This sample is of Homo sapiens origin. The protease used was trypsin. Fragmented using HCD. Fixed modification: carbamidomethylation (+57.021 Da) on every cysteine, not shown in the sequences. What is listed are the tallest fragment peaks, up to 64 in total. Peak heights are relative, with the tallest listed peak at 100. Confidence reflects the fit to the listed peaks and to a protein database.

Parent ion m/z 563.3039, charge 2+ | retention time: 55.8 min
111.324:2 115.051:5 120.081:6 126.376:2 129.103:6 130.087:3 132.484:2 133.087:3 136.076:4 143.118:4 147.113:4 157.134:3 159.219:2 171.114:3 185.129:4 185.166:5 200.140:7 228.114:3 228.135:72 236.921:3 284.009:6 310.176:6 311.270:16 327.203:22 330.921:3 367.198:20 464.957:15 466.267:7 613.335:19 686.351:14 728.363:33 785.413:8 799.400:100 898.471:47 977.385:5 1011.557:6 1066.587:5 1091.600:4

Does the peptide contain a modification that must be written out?
Yes, it bears carbamylation on the N-terminus.

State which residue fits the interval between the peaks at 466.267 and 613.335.
The difference is 147.068, which corresponds to phenylalanine (F), residue mass 147.068.

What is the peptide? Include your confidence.
(+43.01)-ALVADFVGYK [very strong]

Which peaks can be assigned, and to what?
b1 115.051; immonium F 120.081; y1-H2O 129.103; y1-NH3 130.087; immonium Y 136.076; internal VA-CO 143.118; y1 147.113; internal VA 171.114; a2 200.140; b2 228.135; y2 310.176; b3 327.203; y3 367.198; y4 466.267; y5 613.335; y6 728.363; y7 799.400; y8 898.471; y9 1011.557

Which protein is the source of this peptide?
Bcl-2-like protein 2 (BCL2L2, Q92843), residues 12 to 21.

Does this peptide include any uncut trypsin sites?
Count: 0.

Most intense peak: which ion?
The peak at m/z 799.400 belongs to y7, i.e. the last 7 residues (ADFVGYK), charge 1+.